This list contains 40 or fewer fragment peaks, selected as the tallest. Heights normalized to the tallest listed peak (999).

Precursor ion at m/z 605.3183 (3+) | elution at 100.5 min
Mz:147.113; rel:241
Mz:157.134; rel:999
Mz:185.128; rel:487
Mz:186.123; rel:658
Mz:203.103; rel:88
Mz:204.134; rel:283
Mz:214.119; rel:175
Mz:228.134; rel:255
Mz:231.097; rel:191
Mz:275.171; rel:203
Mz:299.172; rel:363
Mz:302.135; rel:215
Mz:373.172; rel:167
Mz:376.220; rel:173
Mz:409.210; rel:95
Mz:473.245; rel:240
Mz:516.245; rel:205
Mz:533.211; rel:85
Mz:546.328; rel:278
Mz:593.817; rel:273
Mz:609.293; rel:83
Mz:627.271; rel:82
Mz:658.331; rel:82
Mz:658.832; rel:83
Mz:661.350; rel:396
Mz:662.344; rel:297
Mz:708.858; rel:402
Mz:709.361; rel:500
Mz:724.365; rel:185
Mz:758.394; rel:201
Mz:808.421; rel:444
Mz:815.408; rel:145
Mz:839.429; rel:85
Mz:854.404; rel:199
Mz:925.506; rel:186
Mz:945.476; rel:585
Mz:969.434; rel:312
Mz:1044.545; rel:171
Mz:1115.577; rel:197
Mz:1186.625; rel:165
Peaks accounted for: 147.113 -> y1, 157.134 -> a2, 185.128 -> b2, 186.123 -> y2-H2O, 203.103 -> int. TE-CO, 204.134 -> y2, 214.119 -> int. NV, 228.134 -> int. LN, 231.097 -> int. TE, 275.171 -> y3, 299.172 -> b3, 302.135 -> int. TEA, 373.172 -> int. TEAA, 376.220 -> y4, 473.245 -> y9++, 546.328 -> y6, 593.817 -> y12++, 658.331 -> y13++, 658.832 -> y13++ 13C, 661.350 -> y7, 708.858 -> y14++, 709.361 -> y14++ 13C, 758.394 -> y15++, 808.421 -> y8, 815.408 -> y16++, 945.476 -> y9, 1044.545 -> y10, 1115.577 -> y11, 1186.625 -> y12
Proposed peptide: ALNVTEAAVHFDGITAGK (prob. 0.99)
Modified residues: none | Theoretical neutral mass: 1812.9370 Da | Intensity explained: 83% | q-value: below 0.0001 | Observed mass: 1812.933 Da

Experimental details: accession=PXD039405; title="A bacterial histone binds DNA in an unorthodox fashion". Conditions of this sample: organism: Bdellovibrio bacteriovorus; material: cells; extract: whole cell extract; method: Q Exactive, HCD, 120 min gradient. The peptides come from proteins digested with trypsin. Peptide fragmentation: HCD.